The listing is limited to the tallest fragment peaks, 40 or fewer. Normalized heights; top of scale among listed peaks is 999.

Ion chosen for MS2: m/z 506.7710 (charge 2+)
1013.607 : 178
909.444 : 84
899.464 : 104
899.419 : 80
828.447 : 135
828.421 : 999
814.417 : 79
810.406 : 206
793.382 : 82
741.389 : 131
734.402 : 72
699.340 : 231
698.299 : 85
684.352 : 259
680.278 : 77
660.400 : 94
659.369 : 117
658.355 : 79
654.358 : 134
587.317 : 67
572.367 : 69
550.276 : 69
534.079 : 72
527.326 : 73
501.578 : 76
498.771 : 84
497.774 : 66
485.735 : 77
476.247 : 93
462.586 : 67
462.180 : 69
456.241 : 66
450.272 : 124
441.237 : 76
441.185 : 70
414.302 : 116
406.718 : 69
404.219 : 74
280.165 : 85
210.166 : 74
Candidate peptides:
1. LASSGSSIYK 90%
PTMs: none | Chemical formula: C44H73N11O16 | Explained intensity: 32% | Bonds covered: 4 of 9 | Neutral mass: 1011.527 Da
Assigned peaks: 654.36 -> y6, 741.39 -> y7, 828.42 -> y8, 899.46 -> y9, 810.41 -> y8-H2O

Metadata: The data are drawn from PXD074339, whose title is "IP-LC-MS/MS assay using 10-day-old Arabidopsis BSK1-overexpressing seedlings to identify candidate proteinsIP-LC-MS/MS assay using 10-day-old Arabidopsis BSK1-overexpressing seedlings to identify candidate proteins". The sample derives from Arabidopsis thaliana. Sample details: material: seedlings; time: 10 days; extract: anti-GFP immunoprecipitation. The peptides come from proteins digested with trypsin. Tandem mass spectra were obtained on timsTOF Pro by means of CID fragmentation.